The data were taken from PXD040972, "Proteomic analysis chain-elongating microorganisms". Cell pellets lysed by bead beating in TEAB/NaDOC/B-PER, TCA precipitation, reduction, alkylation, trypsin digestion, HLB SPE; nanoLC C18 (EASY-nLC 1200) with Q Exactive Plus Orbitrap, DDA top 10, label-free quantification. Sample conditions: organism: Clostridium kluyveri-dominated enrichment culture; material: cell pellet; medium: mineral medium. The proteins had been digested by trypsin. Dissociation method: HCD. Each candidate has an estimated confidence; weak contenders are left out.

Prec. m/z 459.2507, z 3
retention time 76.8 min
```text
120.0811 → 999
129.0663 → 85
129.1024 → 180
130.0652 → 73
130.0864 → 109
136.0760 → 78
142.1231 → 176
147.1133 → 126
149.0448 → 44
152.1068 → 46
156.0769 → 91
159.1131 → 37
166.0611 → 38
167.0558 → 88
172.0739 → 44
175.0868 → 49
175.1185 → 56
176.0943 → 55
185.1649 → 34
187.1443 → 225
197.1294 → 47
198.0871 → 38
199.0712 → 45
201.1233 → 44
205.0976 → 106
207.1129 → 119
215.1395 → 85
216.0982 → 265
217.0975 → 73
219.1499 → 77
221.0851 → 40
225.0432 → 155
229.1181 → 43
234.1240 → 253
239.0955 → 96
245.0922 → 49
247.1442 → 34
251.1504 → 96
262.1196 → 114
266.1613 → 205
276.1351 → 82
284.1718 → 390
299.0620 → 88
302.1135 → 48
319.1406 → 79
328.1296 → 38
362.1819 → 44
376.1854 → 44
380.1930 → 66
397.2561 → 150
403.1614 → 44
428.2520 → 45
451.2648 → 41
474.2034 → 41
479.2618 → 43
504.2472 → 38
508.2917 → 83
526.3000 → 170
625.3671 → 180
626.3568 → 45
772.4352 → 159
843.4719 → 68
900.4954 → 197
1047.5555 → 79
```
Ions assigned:
147.11: y1 +K
284.17: y2 +H
397.26: y3 +I
526.30: y4 +E
625.37: y5 +V
772.44: y6 +F
843.47: y7 +A
900.50: y8 +G
1047.56: y9 +F
215.14: b2 +IT
129.10: y1-18
130.09: y1-17
266.16: y2-18
508.29: y4-18
197.13: b2-18
187.14: a2
129.07: internal GA
198.09: internal TN-18
201.12: internal VE-28
205.10: internal FG
216.10: internal TN
219.15: internal FV-28
229.12: internal VE
234.12: internal NF-28
247.14: internal FV
251.15: internal IH
262.12: internal NF
276.14: internal FGA
319.14: internal NFG
362.18: internal EIH-18
376.19: internal FVE
380.19: internal EIH
479.26: internal VEIH
120.08: F immonium
Possible sequences:
1. ITNFGAFVEIHK: almost certain
Modifications: none | Calculated monoisotopic mass: 1374.7296 Da | Share of listed intensity explained: 72% | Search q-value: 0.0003